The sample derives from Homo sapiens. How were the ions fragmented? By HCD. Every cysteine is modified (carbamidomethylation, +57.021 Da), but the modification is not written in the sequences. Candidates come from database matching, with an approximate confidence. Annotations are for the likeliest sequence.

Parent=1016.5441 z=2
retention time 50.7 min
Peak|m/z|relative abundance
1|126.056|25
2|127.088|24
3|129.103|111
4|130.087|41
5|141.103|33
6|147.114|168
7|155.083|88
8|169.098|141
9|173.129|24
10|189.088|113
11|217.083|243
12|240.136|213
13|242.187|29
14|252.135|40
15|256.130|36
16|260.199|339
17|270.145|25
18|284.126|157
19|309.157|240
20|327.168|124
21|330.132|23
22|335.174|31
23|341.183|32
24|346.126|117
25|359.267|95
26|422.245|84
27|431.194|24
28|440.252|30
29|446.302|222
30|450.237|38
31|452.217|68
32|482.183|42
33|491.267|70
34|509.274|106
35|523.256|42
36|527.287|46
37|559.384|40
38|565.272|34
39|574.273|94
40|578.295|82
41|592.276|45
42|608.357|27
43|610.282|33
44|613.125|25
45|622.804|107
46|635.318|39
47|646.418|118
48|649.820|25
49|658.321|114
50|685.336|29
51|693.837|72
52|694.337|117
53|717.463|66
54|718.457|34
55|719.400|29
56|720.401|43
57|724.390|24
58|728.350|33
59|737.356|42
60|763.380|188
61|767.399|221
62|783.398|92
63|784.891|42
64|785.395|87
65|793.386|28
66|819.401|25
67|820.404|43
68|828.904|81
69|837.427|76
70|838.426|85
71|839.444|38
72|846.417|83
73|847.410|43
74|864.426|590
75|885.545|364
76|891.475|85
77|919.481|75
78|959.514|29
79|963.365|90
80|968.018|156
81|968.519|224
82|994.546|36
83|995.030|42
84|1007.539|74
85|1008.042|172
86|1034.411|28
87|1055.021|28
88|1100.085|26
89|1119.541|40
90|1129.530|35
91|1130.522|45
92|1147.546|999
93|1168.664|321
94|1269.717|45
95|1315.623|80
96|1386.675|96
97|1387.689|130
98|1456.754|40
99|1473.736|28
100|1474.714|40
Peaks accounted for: 127.088 [int. PG-CO], 129.103 [y1-H2O], 130.087 [y1-NH3], 141.103 [int. PA-CO], 147.114 [y1], 155.083 [int. PG], 169.098 [int. PA], 240.136 [int. PAA], 242.187 [y2-H2O], 252.135 [b3], 256.130 [int. GPT], 260.199 [y2], 284.126 [int. PGE], 309.157 [int. PTQ-H2O], 327.168 [int. PTQ], 359.267 [y3], 422.245 [a5], 440.252 [int. PAASL], 446.302 [y4], 450.237 [b5], 452.217 [int. PGEPA], 523.256 [int. PGEPAA], 527.287 [int. PAASLS], 559.384 [y5], 578.295 [b6], 635.318 [b7], 646.418 [y6], 763.380 [b8], 846.417 [b9-H2O], 864.426 [b9], 885.545 [y9], 959.514 [y20-NH3 2+], 968.018 [y20 2+], 968.519 [y20 2+ M+1], 1007.539 [prec-H2O 2+], 1008.042 [prec-NH3 2+], 1129.530 [b12-H2O], 1130.522 [b12-NH3], 1147.546 [b12], 1168.664 [y12], 1269.717 [y13], 1315.623 [b14], 1386.675 [b15], 1387.689 [b15 M+1]
Candidate: PPGPTQGQTPGEPAASLSVLK
Certainty: very strong
Modified residues: none | Matched intensity: 66% | Cleavages seen: 15 of 20 | Stretches of unproven order: P2-G3, P4-T5, P10-E12, P13-A14